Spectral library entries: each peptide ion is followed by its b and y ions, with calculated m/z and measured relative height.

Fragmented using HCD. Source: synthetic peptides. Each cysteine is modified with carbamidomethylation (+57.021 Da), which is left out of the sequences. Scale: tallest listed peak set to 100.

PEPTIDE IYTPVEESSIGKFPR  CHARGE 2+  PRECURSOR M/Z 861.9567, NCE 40
1446.759=13 [y13]; 1345.711=77 [y12]; 1248.658=45 [y11]; 1149.590=100 [y10]; 1020.547=59 [y9]; 891.505=86 [y8]; 804.473=31 [y7]; 717.441=22 [y6];
673.359=11 [y12(2+)]; 604.357=49 [y5]; 575.299=4 [y10(2+)]; 547.335=6 [y4]; 446.256=4 [y8(2+)]; 419.240=21 [y3]; 378.202=6 [b3]; 277.155=50 [b2];
272.172=37 [y2]; 175.119=52 [y1]

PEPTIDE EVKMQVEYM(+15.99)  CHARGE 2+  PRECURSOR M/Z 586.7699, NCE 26
1007.487=18 [b8]; 944.422=24 [y7]; 844.423=30 [b7]; 715.381=18 [b6]; 685.286=3 [y5]; 616.312=24 [b5]; 557.228=16 [y4]; 488.254=5 [b4];
472.714=1 [y7(2+)]; 458.159=14 [y3]; 422.715=1 [b7(2+)]; 357.213=2 [b3]; 329.117=100 [y2]; 229.118=8 [b2]; 166.053=91 [y1]

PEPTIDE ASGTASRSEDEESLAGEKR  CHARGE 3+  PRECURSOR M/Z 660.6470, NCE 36
1349.618=2 [y12]; 1307.535=9 [b13]; 1220.503=8 [b12]; 1133.543=3 [y10]; 1091.460=13 [b11]; 1018.516=11 [y9]; 962.417=14 [b10]; 954.948=30 [y18(2+)];
911.432=74 [y17(2+)]; 903.411=6 [b18(2+)]; 889.474=13 [y8]; 882.922=16 [y16(2+)]; 847.390=5 [b9]; 832.398=30 [y15(2+)]; 796.879=18 [y14(2+)]; 760.431=47 [y7];
753.363=2 [y13(2+)]; 673.399=31 [y6]; 654.271=3 [b13(2+)]; 631.316=5 [b7]; 610.755=5 [b12(2+)]; 560.315=100 [y5]; 546.234=4 [b11(2+)]; 489.278=53 [y4];
481.712=2 [b10(2+)]; 445.241=2 [y8(2+)]; 432.257=4 [y3]; 388.183=2 [b5]; 380.719=10 [y7(2+)]; 337.203=8 [y6(2+)]; 317.146=5 [b4]; 303.214=41 [y2];
280.661=18 [y5(2+)]; 245.143=4 [y4(2+)]; 216.098=2 [b3]; 175.119=27 [y1]; 159.076=24 [b2]

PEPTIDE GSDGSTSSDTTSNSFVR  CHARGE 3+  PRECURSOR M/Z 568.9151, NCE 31
1083.407=7 [b12]; 911.458=12 [y8]; 810.410=27 [y7]; 709.363=100 [y6]; 622.331=77 [y5]; 508.288=57 [y4]; 421.256=37 [y3]; 317.109=8 [b4];
274.187=21 [y2]; 260.088=13 [b3]; 175.119=24 [y1]; 145.061=23 [b2]

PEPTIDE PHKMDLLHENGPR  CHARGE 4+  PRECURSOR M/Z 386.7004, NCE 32
1181.573=2 [y10]; 1050.533=5 [y9]; 935.506=3 [y8]; 835.449=5 [b7]; 822.422=15 [y7]; 722.365=11 [b6]; 709.338=58 [y6]; 685.338=62 [b12(2+)];
655.338=12 [y11(2+)]; 609.281=8 [b5]; 591.290=15 [y10(2+)]; 572.279=100 [y5]; 551.279=3 [b9(2+)]; 525.770=11 [y9(2+)]; 494.254=8 [b4]; 486.758=8 [b8(2+)];
482.914=20 [y12(3+)]; 443.236=91 [y4]; 424.877=3 [b11(3+)]; 418.228=5 [b7(2+)]; 411.714=18 [y7(2+)]; 363.214=9 [b3]; 361.686=5 [b6(2+)]; 355.172=82 [y6(2+)];
329.193=48 [y3]; 324.841=3 [b8(3+)]; 305.144=6 [b5(2+)]; 272.172=23 [y2]; 247.631=3 [b4(2+)]; 235.119=52 [b2]; 222.122=3 [y4(2+)]; 175.119=55 [y1];
165.100=3 [y3(2+)]; 136.589=5 [y2(2+)]

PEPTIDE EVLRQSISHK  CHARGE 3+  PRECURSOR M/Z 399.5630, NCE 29
699.378=6 [y6]; 571.320=22 [y5]; 534.320=13 [y9(2+)]; 484.785=100 [y8(2+)]; 484.288=26 [y4]; 428.243=65 [y7(2+)]; 371.204=91 [y3]; 286.164=5 [y5(2+)];
284.172=29 [y2]; 242.648=2 [y4(2+)]; 229.118=6 [b2]; 186.106=6 [y3(2+)]; 147.113=33 [y1]

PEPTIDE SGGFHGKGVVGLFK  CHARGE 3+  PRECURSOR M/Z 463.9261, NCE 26
1096.590=2 [b12]; 904.561=9 [y9]; 847.540=2 [y8]; 827.416=9 [b9]; 728.347=6 [b8]; 719.445=21 [y7]; 671.326=6 [b7]; 662.424=4 [y6];
651.870=100 [y13(2+)]; 623.359=79 [y12(2+)]; 622.333=2 [b13(2+)]; 594.848=11 [y11(2+)]; 563.355=42 [y5]; 548.799=9 [b12(2+)]; 521.314=40 [y10(2+)]; 492.257=4 [b11(2+)];
486.210=8 [b5]; 463.746=11 [b10(2+)]; 452.784=13 [y9(2+)]; 414.212=15 [b9(2+)]; 407.265=4 [y3]; 364.677=4 [b8(2+)]; 336.167=4 [b7(2+)]; 294.181=21 [y2];
282.181=4 [y5(2+)]; 202.082=8 [b3]; 147.113=19 [y1]; 145.061=23 [b2]